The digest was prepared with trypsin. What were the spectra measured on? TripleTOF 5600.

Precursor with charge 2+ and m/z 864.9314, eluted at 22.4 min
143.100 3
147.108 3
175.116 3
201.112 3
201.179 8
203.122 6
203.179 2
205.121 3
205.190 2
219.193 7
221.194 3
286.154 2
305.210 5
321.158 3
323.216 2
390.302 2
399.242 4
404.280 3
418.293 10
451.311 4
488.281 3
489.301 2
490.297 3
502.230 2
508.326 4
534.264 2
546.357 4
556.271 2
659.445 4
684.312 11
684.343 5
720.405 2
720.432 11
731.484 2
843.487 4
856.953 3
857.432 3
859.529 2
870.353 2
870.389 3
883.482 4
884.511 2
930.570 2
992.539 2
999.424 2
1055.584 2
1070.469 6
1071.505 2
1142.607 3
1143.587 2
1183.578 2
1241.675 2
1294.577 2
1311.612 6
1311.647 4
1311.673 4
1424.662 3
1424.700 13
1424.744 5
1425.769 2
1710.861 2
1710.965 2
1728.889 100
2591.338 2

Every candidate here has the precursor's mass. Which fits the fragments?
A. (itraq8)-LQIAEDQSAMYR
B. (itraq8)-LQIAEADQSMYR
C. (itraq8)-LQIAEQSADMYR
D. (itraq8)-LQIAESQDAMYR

The peptide is (itraq8)-LQIAEADQSMYR (B). Ion types: b and y; matched: 9 for A, 11 for B, 9 for C and 9 for D.

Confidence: near certain
Matched peaks: 175.116 [y1], 321.158 [y2-NH3], 390.302 [a1], 418.293 [b1], 546.357 [b2], 556.271 [y4], 659.445 [b3], 684.312 [y5], 859.529 [b5], 870.389 [y7], 930.570 [b6], 999.424 [y8], 1070.469 [y9], 1294.577 [y11-NH3], 1311.612 [y11]